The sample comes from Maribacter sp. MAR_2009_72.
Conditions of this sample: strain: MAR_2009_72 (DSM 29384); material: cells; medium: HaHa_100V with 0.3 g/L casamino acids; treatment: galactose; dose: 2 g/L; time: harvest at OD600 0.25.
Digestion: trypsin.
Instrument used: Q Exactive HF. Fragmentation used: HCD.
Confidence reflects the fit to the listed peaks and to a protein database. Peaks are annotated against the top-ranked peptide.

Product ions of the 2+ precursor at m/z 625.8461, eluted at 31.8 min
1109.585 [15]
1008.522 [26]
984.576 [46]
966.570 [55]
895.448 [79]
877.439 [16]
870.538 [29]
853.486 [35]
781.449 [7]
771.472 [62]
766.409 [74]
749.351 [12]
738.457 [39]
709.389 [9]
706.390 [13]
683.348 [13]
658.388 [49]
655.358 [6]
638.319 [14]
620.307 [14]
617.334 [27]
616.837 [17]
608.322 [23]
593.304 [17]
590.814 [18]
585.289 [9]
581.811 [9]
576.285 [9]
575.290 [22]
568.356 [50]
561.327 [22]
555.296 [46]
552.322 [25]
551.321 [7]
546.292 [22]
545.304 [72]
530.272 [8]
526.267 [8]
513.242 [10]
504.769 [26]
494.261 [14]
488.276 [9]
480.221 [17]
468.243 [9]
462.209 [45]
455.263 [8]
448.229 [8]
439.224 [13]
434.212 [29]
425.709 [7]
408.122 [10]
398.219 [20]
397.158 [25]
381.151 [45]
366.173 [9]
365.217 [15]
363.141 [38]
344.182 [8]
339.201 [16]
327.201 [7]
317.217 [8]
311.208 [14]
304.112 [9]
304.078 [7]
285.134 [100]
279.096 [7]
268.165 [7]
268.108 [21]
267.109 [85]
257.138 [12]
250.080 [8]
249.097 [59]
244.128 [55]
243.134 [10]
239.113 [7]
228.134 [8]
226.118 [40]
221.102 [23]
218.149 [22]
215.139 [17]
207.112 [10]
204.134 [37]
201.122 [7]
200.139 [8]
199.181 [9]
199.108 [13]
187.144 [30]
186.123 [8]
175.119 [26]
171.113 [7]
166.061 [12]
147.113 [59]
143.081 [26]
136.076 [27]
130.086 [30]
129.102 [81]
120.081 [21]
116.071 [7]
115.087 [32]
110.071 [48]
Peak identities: {"y1 +K": 147.11, "y2 +G": 204.13, "y3 +I": 317.22, "y6 +GGN": 545.30, "y7 +I": 658.39, "y8 +L": 771.47, "y9 +V": 870.54, "y10 +N": 984.58, "y11^2+ +H": 561.33, "b2 +EH": 267.11, "b3 +N": 381.15, "b4 +V": 480.22, "b5 +L": 593.30, "b6 +I": 706.39, "y1-H2O": 129.10, "y1-NH3": 130.09, "y2-H2O": 186.12, "b2-H2O": 249.10, "b3-H2O": 363.14, "b4-H2O": 462.21, "b5-H2O": 575.29, "a2": 239.11, "prec-H2O^2+": 616.84, "prec-NH3^2+": 617.33, "IGG internal": 228.13, "NVL internal": 327.20, "immonium H": 110.07}
Match: EHNVLIGGNIGK
Certainty: near certain
Elemental formula: C54H91N17O17
Monoisotopic mass: 1249.6779 Da
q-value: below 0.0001
Observed mass: 1249.678 Da
Order not shown by the fragments: G7-N9